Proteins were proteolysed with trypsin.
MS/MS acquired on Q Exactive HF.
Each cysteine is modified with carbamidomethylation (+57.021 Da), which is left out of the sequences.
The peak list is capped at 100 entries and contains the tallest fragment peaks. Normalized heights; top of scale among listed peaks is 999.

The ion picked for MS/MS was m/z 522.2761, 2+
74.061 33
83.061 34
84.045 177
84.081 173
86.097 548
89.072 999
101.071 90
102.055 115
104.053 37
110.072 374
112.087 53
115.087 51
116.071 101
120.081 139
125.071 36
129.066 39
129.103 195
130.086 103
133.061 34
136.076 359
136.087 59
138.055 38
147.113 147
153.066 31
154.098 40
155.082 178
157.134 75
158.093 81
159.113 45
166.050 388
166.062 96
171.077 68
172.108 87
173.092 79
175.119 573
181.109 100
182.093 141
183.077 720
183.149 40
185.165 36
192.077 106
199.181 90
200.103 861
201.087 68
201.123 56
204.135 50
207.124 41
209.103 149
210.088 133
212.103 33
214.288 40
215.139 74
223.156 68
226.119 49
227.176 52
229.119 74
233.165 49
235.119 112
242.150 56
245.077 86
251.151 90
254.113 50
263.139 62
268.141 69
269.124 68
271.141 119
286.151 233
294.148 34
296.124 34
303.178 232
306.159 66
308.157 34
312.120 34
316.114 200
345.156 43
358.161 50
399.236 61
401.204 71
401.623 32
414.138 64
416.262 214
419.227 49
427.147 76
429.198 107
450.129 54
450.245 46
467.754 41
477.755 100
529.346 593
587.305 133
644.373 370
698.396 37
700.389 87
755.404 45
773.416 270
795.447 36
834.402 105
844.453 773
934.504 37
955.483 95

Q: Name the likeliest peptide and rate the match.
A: {"AQAEDLIQR": "confident"}

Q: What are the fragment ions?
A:
imm(E-18) 84.05
imm(L/I) 86.10
imm(Q) 101.07
imm(E) 102.06
imm(R-17) 112.09
y1-17 158.09
a2 172.11
internal-AE-28 173.09
y1 175.12
b2-18 182.09
b2-17 183.08
internal-LI-28 199.18
b2 200.10
internal-AE 201.09
internal-DL-28 201.12
internal-LI 227.18
internal-DL 229.12
internal-IQ 242.15
internal-ED 245.08
b3-17 254.11
b3 271.14
y2-17 286.15
y2 303.18
internal-AED 316.11
internal-EDL 358.16
y3-17 399.24
y3 416.26
internal-AEDL 429.20
y8-18^2 477.76
y4 529.35
y5 644.37
y6-18 755.40
y6 773.42
y7 844.45
y8-17 955.48